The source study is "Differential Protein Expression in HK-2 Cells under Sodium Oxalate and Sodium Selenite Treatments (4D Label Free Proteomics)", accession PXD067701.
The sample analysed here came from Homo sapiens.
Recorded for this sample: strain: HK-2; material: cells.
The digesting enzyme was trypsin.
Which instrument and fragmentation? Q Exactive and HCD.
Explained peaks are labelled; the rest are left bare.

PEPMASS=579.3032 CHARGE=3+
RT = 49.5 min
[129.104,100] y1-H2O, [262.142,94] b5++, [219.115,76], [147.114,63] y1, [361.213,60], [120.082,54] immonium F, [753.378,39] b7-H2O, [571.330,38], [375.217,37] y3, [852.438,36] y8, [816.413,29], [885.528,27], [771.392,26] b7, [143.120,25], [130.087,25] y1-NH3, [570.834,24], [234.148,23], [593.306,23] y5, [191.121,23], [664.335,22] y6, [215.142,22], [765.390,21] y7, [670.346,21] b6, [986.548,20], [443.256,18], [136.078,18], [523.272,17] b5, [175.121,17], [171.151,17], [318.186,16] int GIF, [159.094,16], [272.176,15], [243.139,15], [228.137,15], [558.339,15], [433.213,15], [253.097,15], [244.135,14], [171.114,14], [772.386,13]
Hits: {"NTHGIFTISTASMVEK": 0.90}
Molecular formula: C75H122N20O25S
Share of listed intensity explained: 50%
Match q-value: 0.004
Protein's organism: Homo sapiens
Measured neutral mass: 1734.888 Da
Peptide ends: one end was not made by the enzyme
Order not fixed by the main ion series: N1-I5, S12-M13, V14-E15